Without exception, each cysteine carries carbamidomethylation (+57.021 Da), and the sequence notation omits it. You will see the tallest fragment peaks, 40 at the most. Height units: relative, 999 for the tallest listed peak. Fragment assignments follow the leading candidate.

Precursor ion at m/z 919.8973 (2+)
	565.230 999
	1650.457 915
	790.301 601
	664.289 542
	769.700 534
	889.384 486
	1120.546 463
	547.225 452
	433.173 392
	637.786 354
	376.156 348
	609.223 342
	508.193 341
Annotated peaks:
b4: 433.173
y6: 508.193
b5: 547.225
y7: 565.230
y8: 664.289
b7: 790.301
b8: 889.384
What it could be:
1. M(+15.99)VGENNEVTANVGGGSSSN (good)
Mods: oxidation on M1 | Elemental formula: C70H115N23O33S | Calculated mass: 1837.7748 Da | Precursor error: +2.8 ppm | Matched intensity: 56% | Source protein: Chaperone protein ClpC1, chloroplastic (CLPC1, Q9FI56) | Location: 234-252 | Organism: Arabidopsis thaliana | Neutral mass: 1837.780 Da | Peptide ends: one end was not made by the enzyme | Residues the ladder does not order: M1-E4, N6-E7, T9-N11, G14-N19

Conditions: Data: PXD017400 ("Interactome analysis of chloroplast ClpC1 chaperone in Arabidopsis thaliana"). Origin (species): Arabidopsis thaliana. Sample conditions: material: rosette leaf, StrepTactin affinity eluate. The protease here was trypsin. Data were collected on Q Exactive.